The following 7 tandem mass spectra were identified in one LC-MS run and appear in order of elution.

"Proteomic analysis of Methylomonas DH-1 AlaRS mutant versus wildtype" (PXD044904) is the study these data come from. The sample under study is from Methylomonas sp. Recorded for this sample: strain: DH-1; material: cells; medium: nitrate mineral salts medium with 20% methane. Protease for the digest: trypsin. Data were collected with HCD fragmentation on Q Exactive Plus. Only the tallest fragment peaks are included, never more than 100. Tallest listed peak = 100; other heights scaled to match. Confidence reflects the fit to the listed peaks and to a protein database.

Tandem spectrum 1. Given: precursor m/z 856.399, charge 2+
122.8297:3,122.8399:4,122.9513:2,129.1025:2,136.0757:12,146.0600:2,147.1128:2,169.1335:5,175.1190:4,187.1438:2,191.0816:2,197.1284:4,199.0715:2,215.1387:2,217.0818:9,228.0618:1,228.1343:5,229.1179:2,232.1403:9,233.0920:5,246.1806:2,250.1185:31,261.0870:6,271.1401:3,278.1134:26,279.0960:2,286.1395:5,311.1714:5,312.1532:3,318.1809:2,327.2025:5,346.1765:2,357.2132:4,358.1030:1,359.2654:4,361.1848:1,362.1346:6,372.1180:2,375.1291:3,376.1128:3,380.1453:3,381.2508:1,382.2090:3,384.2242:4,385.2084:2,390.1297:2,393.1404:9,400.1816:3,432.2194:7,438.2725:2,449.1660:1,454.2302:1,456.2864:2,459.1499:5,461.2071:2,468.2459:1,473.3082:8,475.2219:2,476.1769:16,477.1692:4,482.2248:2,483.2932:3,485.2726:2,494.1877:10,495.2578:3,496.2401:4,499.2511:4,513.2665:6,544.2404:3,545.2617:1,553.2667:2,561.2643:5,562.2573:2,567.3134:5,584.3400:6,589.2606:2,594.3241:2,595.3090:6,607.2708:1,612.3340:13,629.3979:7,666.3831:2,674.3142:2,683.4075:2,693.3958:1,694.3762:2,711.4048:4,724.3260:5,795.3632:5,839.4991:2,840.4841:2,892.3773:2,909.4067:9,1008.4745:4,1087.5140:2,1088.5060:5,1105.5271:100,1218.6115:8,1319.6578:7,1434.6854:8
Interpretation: NYDTLPVNAYEAEGR
Est. probability: 0.99
Monoisotopic mass: 1710.7849 Da
Share of listed intensity explained: 65%
Fragment matches: 175.1190 (y1); 232.1403 (y2); 361.1848 (y3); 432.2194 (y4); 561.2643 (y5); 724.3260 (y6); 795.3632 (y7); 909.4067 (y8); 1008.4745 (y9); 1105.5271 (y10); 553.2667 (y10(2+)); 1218.6115 (y11); 1319.6578 (y12); 1434.6854 (y13); 278.1134 (b2); 393.1404 (b3); 494.1877 (b4); 607.2708 (b5); 544.2404 (y5-NH3); 892.3773 (y8-NH3); 1087.5140 (y10-H2O); 1088.5060 (y10-NH3); 261.0870 (b2-NH3); 375.1291 (b3-H2O); 376.1128 (b3-NH3); 476.1769 (b4-H2O); 589.2606 (b5-H2O); 250.1185 (a2); 169.1335 (PV-CO internal); 187.1438 (TL-CO internal); 197.1284 (PV internal); 199.0715 (DT-H2O internal); 215.1387 (TL internal); 217.0818 (DT internal); 279.0960 (YD internal); 311.1714 (PVN internal); 362.1346 (YDT-H2O internal); 380.1453 (YDT internal); 382.2090 (PVNA internal); 674.3142 (PVNAYE internal); 136.0757 (imm(Y))

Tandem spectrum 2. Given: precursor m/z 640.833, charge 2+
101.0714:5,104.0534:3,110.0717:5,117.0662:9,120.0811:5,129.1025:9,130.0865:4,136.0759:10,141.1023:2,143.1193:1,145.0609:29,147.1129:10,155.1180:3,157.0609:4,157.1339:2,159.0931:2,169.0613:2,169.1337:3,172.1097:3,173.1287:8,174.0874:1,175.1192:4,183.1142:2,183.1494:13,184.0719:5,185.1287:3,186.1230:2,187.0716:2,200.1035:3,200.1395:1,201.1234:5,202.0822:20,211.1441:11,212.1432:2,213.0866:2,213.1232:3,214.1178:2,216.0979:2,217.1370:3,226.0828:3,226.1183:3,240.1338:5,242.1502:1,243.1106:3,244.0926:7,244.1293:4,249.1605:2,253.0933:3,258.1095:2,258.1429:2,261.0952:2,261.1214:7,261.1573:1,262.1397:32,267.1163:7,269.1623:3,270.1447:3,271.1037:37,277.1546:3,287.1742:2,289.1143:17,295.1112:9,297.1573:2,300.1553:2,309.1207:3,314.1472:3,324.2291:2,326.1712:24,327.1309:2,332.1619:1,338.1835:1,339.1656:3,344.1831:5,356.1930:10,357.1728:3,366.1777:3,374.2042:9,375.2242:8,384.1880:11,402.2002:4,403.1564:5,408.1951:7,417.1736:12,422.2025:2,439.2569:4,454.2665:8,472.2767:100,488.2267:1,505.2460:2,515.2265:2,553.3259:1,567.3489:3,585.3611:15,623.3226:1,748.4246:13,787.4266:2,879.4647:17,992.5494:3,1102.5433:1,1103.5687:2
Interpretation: SGGSIMYLPLDK
Est. probability: 0.99
Monoisotopic mass: 1279.6482 Da
Share of listed intensity explained: 75%
Fragment matches: 147.1129 (y1); 262.1397 (y2); 375.2242 (y3); 472.2767 (y4); 585.3611 (y5); 748.4246 (y6); 879.4647 (y7); 992.5494 (y8); 145.0609 (b2); 202.0822 (b3); 289.1143 (b4); 402.2002 (b5); 129.1025 (y1-H2O); 130.0865 (y1-NH3); 244.1293 (y2-H2O); 454.2665 (y4-H2O); 567.3489 (y5-H2O); 184.0719 (b3-H2O); 271.1037 (b4-H2O); 384.1880 (b5-H2O); 515.2265 (b6-H2O); 117.0662 (a2); 174.0874 (a3); 261.1214 (a4); 374.2042 (a5); 173.1287 (SI-CO internal); 183.1142 (SI-H2O internal); 183.1494 (LP-CO internal); 201.1234 (SI internal); 211.1441 (LP internal); 240.1338 (GSI-H2O internal); 249.1605 (YL-CO internal); 258.1429 (GSI internal); 267.1163 (MY-CO internal); 277.1546 (YL internal); 295.1112 (MY internal); 324.2291 (LPL internal); 326.1712 (PLD internal); 332.1619 (SIM internal); 408.1951 (IMY internal); 439.2569 (LPLD internal); 505.2460 (MYLP internal); 104.0534 (imm(M)); 136.0759 (imm(Y))

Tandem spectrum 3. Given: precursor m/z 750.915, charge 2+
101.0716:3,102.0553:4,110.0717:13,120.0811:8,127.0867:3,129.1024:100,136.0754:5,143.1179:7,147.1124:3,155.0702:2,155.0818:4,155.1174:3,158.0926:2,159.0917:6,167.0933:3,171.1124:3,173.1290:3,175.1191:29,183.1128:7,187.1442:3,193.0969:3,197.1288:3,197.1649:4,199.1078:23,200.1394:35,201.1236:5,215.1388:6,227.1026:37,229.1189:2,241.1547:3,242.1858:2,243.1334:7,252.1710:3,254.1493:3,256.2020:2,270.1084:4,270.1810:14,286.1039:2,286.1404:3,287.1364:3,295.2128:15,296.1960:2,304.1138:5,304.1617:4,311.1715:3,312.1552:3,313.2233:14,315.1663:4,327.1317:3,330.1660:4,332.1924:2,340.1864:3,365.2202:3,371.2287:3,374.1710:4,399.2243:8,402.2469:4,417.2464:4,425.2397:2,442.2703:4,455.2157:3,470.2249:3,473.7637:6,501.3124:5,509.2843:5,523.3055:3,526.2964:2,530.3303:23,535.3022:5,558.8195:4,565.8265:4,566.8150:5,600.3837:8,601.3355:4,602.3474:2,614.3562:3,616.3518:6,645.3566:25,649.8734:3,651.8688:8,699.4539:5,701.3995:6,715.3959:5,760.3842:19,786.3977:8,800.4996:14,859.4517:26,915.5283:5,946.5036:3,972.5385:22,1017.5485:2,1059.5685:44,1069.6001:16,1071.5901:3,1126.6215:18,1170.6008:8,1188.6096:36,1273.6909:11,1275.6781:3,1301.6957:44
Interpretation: AKLESLVDDLIER
Est. probability: 0.99
Monoisotopic mass: 1499.8195 Da
Share of listed intensity explained: 46%
Fragment matches: 175.1191 (y1); 304.1617 (y2); 417.2464 (y3); 530.3303 (y4); 645.3566 (y5); 760.3842 (y6); 859.4517 (y7); 972.5385 (y8); 1059.5685 (y9); 1188.6096 (y10); 1301.6957 (y11); 715.3959 (y12(2+)); 200.1394 (b2); 313.2233 (b3); 442.2703 (b4); 371.2287 (b7(2+)); 158.0926 (y1-NH3); 287.1364 (y2-NH3); 1170.6008 (y10-H2O); 183.1128 (b2-NH3); 295.2128 (b3-H2O); 296.1960 (b3-NH3); 425.2397 (b4-NH3); 173.1290 (SL-CO internal); 201.1236 (SL internal); 215.1388 (LE-CO internal); 229.1189 (DL internal); 242.1858 (KL internal); 243.1334 (LE internal); 312.1552 (LES-H2O internal); 330.1660 (LES internal); 102.0553 (imm(E))

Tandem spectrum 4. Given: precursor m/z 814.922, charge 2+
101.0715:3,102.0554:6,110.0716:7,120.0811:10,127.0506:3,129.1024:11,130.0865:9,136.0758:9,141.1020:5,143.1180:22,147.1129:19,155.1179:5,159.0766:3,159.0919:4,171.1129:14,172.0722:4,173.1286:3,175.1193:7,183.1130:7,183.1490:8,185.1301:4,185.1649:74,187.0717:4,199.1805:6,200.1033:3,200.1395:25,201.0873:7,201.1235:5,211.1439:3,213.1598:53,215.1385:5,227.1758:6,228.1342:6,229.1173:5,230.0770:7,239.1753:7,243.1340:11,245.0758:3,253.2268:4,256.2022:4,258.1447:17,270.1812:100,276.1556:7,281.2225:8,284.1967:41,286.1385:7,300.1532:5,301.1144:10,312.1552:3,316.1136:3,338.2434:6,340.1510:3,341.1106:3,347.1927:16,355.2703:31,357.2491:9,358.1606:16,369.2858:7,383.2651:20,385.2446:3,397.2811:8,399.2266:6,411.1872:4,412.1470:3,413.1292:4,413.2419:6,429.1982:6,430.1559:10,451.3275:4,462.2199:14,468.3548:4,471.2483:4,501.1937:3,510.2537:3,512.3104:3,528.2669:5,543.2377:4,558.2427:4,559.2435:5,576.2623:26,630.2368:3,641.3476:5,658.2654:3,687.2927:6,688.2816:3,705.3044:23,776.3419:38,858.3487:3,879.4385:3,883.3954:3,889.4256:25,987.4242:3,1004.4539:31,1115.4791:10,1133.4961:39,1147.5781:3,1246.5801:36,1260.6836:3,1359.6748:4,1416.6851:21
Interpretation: VLGLLEDLAENDAEK
Est. probability: 0.99
Monoisotopic mass: 1627.8305 Da
Share of listed intensity explained: 77%
Fragment matches: 147.1129 (y1); 276.1556 (y2); 347.1927 (y3); 462.2199 (y4); 576.2623 (y5); 705.3044 (y6); 776.3419 (y7); 889.4256 (y8); 1004.4539 (y9); 1133.4961 (y10); 1246.5801 (y11); 1359.6748 (y12); 1416.6851 (y13); 213.1598 (b2); 270.1812 (b3); 383.2651 (b4); 129.1024 (y1-H2O); 130.0865 (y1-NH3); 258.1447 (y2-H2O); 687.2927 (y6-H2O); 688.2816 (y6-NH3); 987.4242 (y9-NH3); 1115.4791 (y10-H2O); 185.1649 (a2); 355.2703 (a4); 143.1180 (LG-CO internal); 159.0766 (DA-CO internal); 171.1129 (LG internal); 185.1301 (LA internal); 187.0717 (DA internal); 199.1805 (LL-CO internal); 201.0873 (AE internal); 201.1235 (DL-CO internal); 215.1385 (LE-CO internal); 227.1758 (LL internal); 229.1173 (DL internal); 230.0770 (ND internal); 243.1340 (LE internal); 245.0758 (ED internal); 284.1967 (LGL internal); 300.1532 (DLA internal); 301.1144 (NDA internal); 316.1136 (DAE internal); 340.1510 (LED-H2O internal); 358.1606 (LED internal); 397.2811 (LGLL internal); 413.2419 (GLLE internal); 429.1982 (EDLA internal); 430.1559 (AEND internal); 471.2483 (LLED internal); 102.0554 (imm(E))

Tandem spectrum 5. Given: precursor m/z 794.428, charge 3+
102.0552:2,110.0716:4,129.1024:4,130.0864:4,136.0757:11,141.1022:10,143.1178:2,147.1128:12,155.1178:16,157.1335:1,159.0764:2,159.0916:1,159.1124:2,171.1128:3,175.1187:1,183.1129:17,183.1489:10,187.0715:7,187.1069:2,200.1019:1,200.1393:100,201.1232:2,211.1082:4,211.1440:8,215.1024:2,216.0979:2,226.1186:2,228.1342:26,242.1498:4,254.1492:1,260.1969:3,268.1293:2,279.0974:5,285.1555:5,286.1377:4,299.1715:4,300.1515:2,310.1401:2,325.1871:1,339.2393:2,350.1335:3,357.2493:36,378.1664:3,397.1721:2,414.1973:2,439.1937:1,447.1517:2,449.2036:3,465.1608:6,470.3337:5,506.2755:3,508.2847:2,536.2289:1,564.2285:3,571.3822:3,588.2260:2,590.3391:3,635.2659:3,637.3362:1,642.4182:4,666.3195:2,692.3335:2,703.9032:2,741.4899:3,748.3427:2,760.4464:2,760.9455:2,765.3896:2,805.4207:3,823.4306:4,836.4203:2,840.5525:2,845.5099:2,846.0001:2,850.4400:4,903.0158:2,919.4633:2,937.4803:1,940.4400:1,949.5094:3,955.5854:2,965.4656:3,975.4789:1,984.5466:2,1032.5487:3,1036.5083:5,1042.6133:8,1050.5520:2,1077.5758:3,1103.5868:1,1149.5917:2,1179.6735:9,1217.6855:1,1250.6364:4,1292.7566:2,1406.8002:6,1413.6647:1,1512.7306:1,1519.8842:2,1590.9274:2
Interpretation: NIGEYDVAINLHSDVVATLPIK
Est. probability: 0.99
Monoisotopic mass: 2380.2638 Da
Share of listed intensity explained: 71%
Fragment matches: 147.1128 (y1); 260.1969 (y2); 357.2493 (y3); 470.3337 (y4); 571.3822 (y5); 642.4182 (y6); 741.4899 (y7); 840.5525 (y8); 955.5854 (y9); 1042.6133 (y10); 1179.6735 (y11); 590.3391 (y11(2+)); 1292.7566 (y12); 1406.8002 (y13); 703.9032 (y13(2+)); 1519.8842 (y14); 760.4464 (y14(2+)); 1590.9274 (y15); 903.0158 (y17(2+)); 984.5466 (y18(2+)); 1077.5758 (y20(2+)); 228.1342 (b2); 285.1555 (b3); 414.1973 (b4); 975.4789 (b9); 129.1024 (y1-H2O); 130.0864 (y1-NH3); 339.2393 (y3-H2O); 211.1082 (b2-NH3); 268.1293 (b3-NH3); 397.1721 (b4-NH3); 200.1393 (a2); 143.1178 (IG-CO internal); 159.0764 (GE-CO internal); 171.1128 (IG internal); 183.1489 (LP-CO internal); 187.0715 (GE internal); 187.1069 (DV-CO internal); 211.1440 (LP internal); 215.1024 (DV internal); 279.0974 (YD internal); 286.1377 (DVA internal); 299.1715 (AIN internal); 350.1335 (GEY internal); 378.1664 (YDV internal); 439.1937 (HSDV internal); 449.2036 (YDVA internal); 465.1608 (GEYD internal); 102.0552 (imm(E)); 110.0716 (imm(H)); 136.0757 (imm(Y)); 760.9455 (y14(2+) 13C)

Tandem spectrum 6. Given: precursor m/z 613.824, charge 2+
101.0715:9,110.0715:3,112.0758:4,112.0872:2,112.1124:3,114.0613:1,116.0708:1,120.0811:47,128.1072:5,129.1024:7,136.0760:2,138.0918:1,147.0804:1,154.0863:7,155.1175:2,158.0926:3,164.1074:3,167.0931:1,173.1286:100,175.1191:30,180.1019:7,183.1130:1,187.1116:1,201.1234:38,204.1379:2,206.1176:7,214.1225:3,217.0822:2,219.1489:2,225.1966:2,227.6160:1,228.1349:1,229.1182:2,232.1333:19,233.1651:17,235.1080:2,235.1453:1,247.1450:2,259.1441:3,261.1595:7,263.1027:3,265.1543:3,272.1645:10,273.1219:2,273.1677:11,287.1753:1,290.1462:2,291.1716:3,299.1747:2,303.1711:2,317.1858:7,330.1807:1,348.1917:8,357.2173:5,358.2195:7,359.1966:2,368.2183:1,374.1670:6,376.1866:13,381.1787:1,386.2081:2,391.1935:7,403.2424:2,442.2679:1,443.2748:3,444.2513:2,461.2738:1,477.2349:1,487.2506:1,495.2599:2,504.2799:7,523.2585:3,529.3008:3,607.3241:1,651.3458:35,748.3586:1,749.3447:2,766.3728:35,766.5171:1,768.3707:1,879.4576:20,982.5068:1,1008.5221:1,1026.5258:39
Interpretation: TVFLDFITDR
Est. probability: 0.99
Monoisotopic mass: 1225.6343 Da
Share of listed intensity explained: 72%
Fragment matches: 175.1191 (y1); 290.1462 (y2); 391.1935 (y3); 504.2799 (y4); 651.3458 (y5); 766.3728 (y6); 879.4576 (y7); 1026.5258 (y8); 201.1234 (b2); 348.1917 (b3); 461.2738 (b4); 158.0926 (y1-NH3); 273.1219 (y2-NH3); 374.1670 (y3-NH3); 487.2506 (y4-NH3); 748.3586 (y6-H2O); 749.3447 (y6-NH3); 1008.5221 (y8-H2O); 183.1130 (b2-H2O); 330.1807 (b3-H2O); 173.1286 (a2); 217.0822 (TD internal); 219.1489 (VF-CO internal); 229.1182 (LD internal); 233.1651 (FL-CO internal); 235.1080 (DF-CO internal); 247.1450 (VF internal); 261.1595 (FL internal); 263.1027 (DF internal); 376.1866 (FLD internal); 477.2349 (DFIT internal); 523.2585 (FLDF internal); 112.0872 (imm(R-NH3)); 120.0811 (imm(F))

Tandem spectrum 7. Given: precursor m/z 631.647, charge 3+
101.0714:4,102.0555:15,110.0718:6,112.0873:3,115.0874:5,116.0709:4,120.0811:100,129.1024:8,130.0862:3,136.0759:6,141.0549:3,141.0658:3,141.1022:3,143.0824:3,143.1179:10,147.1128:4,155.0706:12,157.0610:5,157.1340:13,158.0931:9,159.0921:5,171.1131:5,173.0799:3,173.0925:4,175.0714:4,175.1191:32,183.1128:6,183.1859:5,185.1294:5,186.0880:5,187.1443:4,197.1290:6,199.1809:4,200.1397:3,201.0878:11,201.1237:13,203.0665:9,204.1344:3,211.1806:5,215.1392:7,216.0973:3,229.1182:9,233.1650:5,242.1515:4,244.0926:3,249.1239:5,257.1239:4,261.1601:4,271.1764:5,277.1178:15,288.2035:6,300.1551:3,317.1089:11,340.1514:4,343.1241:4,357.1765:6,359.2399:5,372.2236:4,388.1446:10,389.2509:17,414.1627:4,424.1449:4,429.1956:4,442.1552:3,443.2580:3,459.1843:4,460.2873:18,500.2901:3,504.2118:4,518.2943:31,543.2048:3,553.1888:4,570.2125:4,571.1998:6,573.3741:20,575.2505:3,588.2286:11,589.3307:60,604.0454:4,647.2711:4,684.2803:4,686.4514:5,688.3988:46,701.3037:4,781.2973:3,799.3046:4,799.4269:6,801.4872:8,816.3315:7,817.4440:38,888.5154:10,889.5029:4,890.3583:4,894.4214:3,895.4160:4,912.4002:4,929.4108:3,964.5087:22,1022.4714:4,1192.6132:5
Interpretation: SDNAAEIDLFEVAETLR
Est. probability: 0.99
Monoisotopic mass: 1891.9163 Da
Share of listed intensity explained: 69%
Fragment matches: 175.1191 (y1); 288.2035 (y2); 389.2509 (y3); 518.2943 (y4); 589.3307 (y5); 688.3988 (y6); 817.4440 (y7); 964.5087 (y8); 1192.6132 (y10); 203.0665 (b2); 317.1089 (b3); 388.1446 (b4); 459.1843 (b5); 588.2286 (b6); 701.3037 (b7); 816.3315 (b8); 158.0931 (y1-NH3); 271.1764 (y2-NH3); 372.2236 (y3-NH3); 799.4269 (y7-H2O); 442.1552 (b5-NH3); 570.2125 (b6-H2O); 571.1998 (b6-NH3); 684.2803 (b7-NH3); 799.3046 (b8-NH3); 912.4002 (b9-NH3); 175.0714 (a2); 115.0874 (AA-CO internal); 143.0824 (AA internal); 143.1179 (VA-CO internal); 171.1131 (VA internal); 173.0925 (AE-CO internal); 186.0880 (NA internal); 187.1443 (TL-CO internal); 197.1290 (TL-H2O internal); 201.0878 (AE internal); 201.1237 (ID-CO internal); 215.1392 (TL internal); 229.1182 (ID internal); 233.1650 (LF-CO internal); 249.1239 (FE-CO internal); 257.1239 (NAA internal); 261.1601 (LF internal); 277.1178 (FE internal); 300.1551 (EVA internal); 429.1956 (AEID internal); 102.0555 (imm(E)); 112.0873 (imm(R-NH3)); 120.0811 (imm(F))